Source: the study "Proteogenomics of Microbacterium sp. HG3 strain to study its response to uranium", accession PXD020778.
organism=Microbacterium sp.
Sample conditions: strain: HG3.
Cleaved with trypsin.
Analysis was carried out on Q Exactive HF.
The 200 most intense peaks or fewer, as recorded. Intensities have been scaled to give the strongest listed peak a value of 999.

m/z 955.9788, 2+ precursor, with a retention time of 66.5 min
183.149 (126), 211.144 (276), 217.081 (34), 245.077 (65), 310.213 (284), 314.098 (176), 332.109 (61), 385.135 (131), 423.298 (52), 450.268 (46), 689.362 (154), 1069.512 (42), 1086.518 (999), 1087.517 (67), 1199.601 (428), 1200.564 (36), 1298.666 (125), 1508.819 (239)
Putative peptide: DESAPLVLPANDGTENIR
Confidence in the match: 90%
PTMs: none
Chemical formula: C80H131N23O31
Precursor mass error: +2.6 ppm
Share of listed intensity explained: 96%
Backbone bonds with an ion: 7 of 17
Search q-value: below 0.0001
Measured neutral mass: 1909.943 Da
Peak annotations: 1086.518 is y10, 1199.601 is y11, 310.213 is int. PLV, 211.144 is int. PL, 1508.819 is y14, 314.098 is b3-H2O, 689.362 is y6, 385.135 is b4-H2O, 183.149 is int. PL-CO, 1298.666 is y12, 1087.517 is y10 M+1, 245.077 is b2, 332.109 is b3, 423.298 is int. PLVL, 217.081 is a2